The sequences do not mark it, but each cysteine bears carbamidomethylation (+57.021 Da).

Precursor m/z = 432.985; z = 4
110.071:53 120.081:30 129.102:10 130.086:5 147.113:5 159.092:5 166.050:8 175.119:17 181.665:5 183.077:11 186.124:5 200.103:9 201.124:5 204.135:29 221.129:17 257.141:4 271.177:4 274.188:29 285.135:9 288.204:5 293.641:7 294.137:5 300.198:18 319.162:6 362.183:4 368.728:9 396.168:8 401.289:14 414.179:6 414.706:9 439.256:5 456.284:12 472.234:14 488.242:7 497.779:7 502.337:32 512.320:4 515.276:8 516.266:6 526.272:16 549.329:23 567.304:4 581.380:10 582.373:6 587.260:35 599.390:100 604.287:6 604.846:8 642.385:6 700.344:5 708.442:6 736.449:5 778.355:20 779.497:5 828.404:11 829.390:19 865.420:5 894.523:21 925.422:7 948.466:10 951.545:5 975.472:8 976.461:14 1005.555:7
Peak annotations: 175.12 is y1+ +R, 288.20 is y2+ +L, 401.29 is y3+ +I, 502.34 is y4+ +T, 599.39 is y5+ +P, 300.20 is y5++, 736.45 is y6+ +H, 368.73 is y6++, 604.29 is b5+, 271.18 is y2-NH3+, 581.38 is y5-H2O+, 497.78 is y8-H2O++, 472.23 is b4-NH3+, 587.26 is b5-NH3+, 293.64 is b5-H2O++, 700.34 is b6-NH3+, 828.40 is b7-H2O+, 829.39 is b7-NH3+, 414.71 is b7-H2O++, 975.47 is b8-H2O+, 976.46 is b8-NH3+, 488.24 is b8-H2O++, 257.14 is internal FH-CO, 285.14 is internal FH, 396.17 is internal EFH-H2O, 414.18 is internal EFH, 110.07 is immonium H, 120.08 is immonium F
Putative IDs:
1. QGFRDIEFHPTILR - 99%
Explained intensity: 58% | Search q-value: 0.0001 | Protein match: Putative L-lactate dehydrogenase (lldD, P9WND5) | Species: Mycobacterium tuberculosis | Precursor neutral mass: 1727.911 Da | Stretches of unproven order: Q1-D5, I6-F8

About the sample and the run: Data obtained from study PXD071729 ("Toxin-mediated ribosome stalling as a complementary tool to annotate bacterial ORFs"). Species sampled: Mycobacterium tuberculosis H37Rv. The peptides come from proteins digested with trypsin. Mass spectrometer used: Orbitrap Eclipse.